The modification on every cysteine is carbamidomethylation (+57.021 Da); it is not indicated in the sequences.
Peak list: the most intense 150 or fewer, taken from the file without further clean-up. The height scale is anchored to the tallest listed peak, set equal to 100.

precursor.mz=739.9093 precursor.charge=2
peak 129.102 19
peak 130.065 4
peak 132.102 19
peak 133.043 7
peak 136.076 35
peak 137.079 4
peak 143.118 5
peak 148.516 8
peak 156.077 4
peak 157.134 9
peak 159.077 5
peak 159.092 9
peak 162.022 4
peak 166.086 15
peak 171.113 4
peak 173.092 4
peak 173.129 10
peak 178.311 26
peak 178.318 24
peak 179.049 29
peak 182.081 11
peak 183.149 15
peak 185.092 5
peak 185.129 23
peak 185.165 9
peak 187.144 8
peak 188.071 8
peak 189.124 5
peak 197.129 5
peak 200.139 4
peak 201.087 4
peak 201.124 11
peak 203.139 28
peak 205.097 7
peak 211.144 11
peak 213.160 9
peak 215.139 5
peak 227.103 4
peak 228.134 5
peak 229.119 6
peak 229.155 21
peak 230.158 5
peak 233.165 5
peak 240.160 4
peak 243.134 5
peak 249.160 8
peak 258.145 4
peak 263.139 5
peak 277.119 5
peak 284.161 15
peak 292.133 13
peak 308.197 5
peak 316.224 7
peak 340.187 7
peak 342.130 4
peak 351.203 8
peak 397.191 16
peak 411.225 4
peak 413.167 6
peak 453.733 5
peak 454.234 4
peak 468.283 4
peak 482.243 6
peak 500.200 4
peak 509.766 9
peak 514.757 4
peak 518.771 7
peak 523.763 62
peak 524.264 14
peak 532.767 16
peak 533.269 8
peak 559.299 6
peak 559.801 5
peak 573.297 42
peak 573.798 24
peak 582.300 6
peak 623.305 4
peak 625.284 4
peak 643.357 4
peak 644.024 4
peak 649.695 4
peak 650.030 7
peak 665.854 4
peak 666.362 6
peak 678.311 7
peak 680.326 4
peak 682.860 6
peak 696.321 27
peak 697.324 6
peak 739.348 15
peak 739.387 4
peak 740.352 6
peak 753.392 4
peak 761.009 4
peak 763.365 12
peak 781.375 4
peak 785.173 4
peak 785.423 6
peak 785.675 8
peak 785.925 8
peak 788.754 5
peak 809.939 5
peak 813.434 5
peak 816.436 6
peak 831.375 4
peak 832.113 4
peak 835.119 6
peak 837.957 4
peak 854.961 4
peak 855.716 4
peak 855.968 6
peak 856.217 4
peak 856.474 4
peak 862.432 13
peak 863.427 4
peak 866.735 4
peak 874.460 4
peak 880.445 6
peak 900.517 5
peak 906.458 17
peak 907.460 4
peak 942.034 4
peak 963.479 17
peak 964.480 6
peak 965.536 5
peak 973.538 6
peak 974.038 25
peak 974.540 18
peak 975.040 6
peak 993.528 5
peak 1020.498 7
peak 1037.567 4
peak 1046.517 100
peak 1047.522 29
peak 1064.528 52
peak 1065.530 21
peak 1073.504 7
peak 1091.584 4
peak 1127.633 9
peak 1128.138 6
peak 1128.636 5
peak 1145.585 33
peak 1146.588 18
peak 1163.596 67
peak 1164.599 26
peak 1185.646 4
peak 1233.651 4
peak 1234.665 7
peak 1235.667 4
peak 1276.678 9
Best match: SPVPEDAPLGTVIAL, very strong, 99%
Elemental formula: C67H111N15O22
Precursor error: +0.8 ppm
Matched intensity: 35%
Cleavages seen: 10 of 14
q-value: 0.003
Order taken from the database: S1-P2, P4-D6, P8-L9
Fragment ions: {"1046.52": "b11-H2O", "1163.60": "b12", "1064.53": "b11", "1145.59": "b12-H2O", "1047.52": "b11-H2O 13C", "203.14": "y2", "696.32": "b7", "1164.60": "b12 13C", "185.13": "y2-H2O", "1065.53": "b11 13C", "132.10": "y1", "1146.59": "b12-H2O 13C", "906.46": "b9", "963.48": "b10", "284.16": "b3", "1276.68": "b13", "678.31": "b7-H2O", "316.22": "y3", "697.32": "b7 13C", "964.48": "b10 13C", "413.17": "internal PEDA", "185.09": "b2", "907.46": "b9 13C", "342.13": "internal PED", "258.15": "internal GTV", "625.28": "b6", "468.28": "internal PLGTV", "623.31": "internal PEDAPL"}

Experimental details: Organism(s): Homo sapiens. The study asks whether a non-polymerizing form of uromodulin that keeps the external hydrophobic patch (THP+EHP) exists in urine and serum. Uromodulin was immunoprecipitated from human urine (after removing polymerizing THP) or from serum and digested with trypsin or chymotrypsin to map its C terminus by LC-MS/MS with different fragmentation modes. Recorded for this sample: method: Orbitrap Fusion Lumos, chymotrypsin digest, EThcD. Protease used: chymotrypsin. Tandem mass spectra were obtained by HCD.